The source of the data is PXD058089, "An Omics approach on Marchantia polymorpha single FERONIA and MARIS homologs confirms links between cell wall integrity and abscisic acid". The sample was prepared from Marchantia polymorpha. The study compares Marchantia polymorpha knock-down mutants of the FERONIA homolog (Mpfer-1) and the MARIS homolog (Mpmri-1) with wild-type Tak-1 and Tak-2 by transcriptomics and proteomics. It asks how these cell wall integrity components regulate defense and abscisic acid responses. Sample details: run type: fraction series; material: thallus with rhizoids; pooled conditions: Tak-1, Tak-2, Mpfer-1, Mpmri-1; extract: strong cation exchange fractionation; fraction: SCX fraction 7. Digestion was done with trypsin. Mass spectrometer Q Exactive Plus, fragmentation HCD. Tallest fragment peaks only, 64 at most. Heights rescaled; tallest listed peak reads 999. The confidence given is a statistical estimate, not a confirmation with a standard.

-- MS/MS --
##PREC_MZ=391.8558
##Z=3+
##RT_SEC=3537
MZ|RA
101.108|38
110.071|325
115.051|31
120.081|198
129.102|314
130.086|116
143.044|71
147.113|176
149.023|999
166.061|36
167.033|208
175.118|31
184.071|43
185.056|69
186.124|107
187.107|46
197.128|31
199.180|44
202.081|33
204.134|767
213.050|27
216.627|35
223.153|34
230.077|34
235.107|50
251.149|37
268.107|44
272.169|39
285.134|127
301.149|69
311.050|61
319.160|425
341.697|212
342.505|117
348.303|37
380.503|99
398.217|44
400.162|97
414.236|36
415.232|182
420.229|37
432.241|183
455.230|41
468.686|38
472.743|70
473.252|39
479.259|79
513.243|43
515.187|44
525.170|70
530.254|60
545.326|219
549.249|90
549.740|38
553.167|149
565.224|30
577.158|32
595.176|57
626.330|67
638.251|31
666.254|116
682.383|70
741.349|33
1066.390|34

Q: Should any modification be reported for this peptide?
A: No modifications to list.

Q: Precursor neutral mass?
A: Take the m/z, subtract 1.00728, multiply what remains by 3, and you get 1172.546 Da.

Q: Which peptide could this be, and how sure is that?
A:
  NDDFHLLDGK (near certain, 99%)

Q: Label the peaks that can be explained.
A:
m/z 147.113: y1
m/z 204.134: y2
m/z 319.160: y3
m/z 432.241: y4
m/z 216.627: y4++
m/z 545.326: y5
m/z 682.383: y6
m/z 341.697: y6++
m/z 415.232: y7++
m/z 472.743: y8++
m/z 530.254: y9++
m/z 230.077: b2
m/z 129.102: y1-H2O
m/z 130.086: y1-NH3
m/z 186.124: y2-H2O
m/z 187.107: y2-NH3
m/z 301.149: y3-H2O
m/z 414.236: y4-H2O
m/z 213.050: b2-NH3
m/z 202.081: a2
m/z 223.153: HL-CO internal
m/z 251.149: HL internal
m/z 285.134: FH internal
m/z 398.217: FHL internal
m/z 400.162: DFH internal
m/z 479.259: HLLD internal
m/z 513.243: DFHL internal
m/z 515.187: DDFH internal
m/z 101.108: imm. K
m/z 110.071: imm. H
m/z 120.081: imm. F

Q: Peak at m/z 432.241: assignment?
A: That peak, m/z 432.241, is y4: the last 4 residues (LDGK), charge 1+.

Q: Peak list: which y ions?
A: y1, y2, y3, y4, y5, y6, y7, y8 and y9.

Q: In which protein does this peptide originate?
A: Serpin domain-containing protein (AXG93_4461s1320, A0A176WRI7), residues 189 to 198; the same sequence is also encoded elsewhere (other genes: 1).